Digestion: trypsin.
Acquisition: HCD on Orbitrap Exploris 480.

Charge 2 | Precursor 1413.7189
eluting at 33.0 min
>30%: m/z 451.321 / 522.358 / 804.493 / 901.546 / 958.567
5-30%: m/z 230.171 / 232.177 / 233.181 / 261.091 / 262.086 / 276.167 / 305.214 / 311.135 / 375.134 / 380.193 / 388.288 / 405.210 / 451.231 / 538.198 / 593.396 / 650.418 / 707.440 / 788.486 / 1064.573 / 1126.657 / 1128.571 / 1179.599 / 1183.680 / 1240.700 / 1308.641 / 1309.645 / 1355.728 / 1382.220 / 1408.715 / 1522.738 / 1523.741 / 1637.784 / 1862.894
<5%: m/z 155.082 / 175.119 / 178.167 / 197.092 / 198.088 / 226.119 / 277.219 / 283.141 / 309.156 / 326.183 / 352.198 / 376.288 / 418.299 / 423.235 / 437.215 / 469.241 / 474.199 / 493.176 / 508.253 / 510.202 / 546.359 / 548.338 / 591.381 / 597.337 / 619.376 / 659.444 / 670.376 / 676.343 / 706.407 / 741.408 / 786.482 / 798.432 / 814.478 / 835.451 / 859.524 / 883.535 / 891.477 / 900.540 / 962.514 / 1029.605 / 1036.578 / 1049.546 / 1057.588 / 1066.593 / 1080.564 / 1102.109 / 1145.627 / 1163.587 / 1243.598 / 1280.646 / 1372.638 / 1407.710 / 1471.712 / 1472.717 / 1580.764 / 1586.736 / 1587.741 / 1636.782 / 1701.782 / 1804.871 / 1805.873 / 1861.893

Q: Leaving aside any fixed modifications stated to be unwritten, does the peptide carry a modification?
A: Yes. Mods: acetylation on the N-terminus, oxidation on M2, a TMTpro tag on K7 and a TMTpro tag on K23.

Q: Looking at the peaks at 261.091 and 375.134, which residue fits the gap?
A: The peaks are 114.043 apart, matching asparagine (N) with residue mass 114.043.

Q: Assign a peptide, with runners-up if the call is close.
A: (ac)-AM(ox)NYSAK(tmtpro)DEVDGGPAGPPGGAAK(tmtpro)
Assignment confidence: 99%

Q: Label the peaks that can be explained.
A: 451.321 -> y1 +K(tmtpro) | 522.358 -> y2 +A | 593.396 -> y3 +A | 650.418 -> y4 +G | 707.440 -> y5 +G | 804.493 -> y6 +P | 901.546 -> y7 +P | 958.567 -> y8 +G | 1029.605 -> y9 +A | 1126.657 -> y10 +P | 1183.680 -> y11 +G | 1240.700 -> y12 +G | 1355.728 -> y13 +D | 261.091 -> b2 +(ac)-AM(ox) | 375.134 -> b3 +N | 538.198 -> b4 +Y | 1128.571 -> b7 +SAK(tmtpro) | 1243.598 -> b8 +D | 1372.638 -> b9 +E | 1471.712 -> b10 +V | 1586.736 -> b11 +D | 197.092 -> b2-CH4SO | 311.135 -> b3-CH4SO | 474.199 -> b4-CH4SO | 1064.573 -> b7-CH4SO | 1179.599 -> b8-CH4SO | 1308.641 -> b9-CH4SO | 1407.710 -> b10-CH4SO | 1522.738 -> b11-CH4SO | 1636.782 -> b13-CH4SO | 1804.871 -> b15-CH4SO | 1861.893 -> b16-CH4SO | 510.202 -> a4 | 155.082 -> internal GP | 226.119 -> internal GPA | 262.086 -> internal M(ox)N | 283.141 -> internal GGPA | 309.156 -> internal GPPG | 380.193 -> internal PPGGA | 451.231 -> internal PPGGAA | 548.338 -> internal K(tmtpro)D | 591.381 -> internal SAK(tmtpro) | 619.376 -> internal AK(tmtpro)D | 706.407 -> internal SAK(tmtpro)D | 305.214 -> tag ion | 1309.645 -> b9-CH4SO M+1 | 1408.715 -> b10-CH4SO M+1 | 1472.717 -> b10 M+1 | 1523.741 -> b11-CH4SO M+1 | 1587.741 -> b11 M+1 | 1637.784 -> b13-CH4SO M+1 | 1805.873 -> b15-CH4SO M+1

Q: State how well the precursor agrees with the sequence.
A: Using the theoretical m/z of 1413.7148, one obtains an error of +2.9 ppm.

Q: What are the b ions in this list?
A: b2, b3, b4, b7, b8, b9, b10 and b11.

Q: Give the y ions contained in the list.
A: y1, y2, y3, y4, y5, y6, y7, y8, y9, y10, y11, y12 and y13.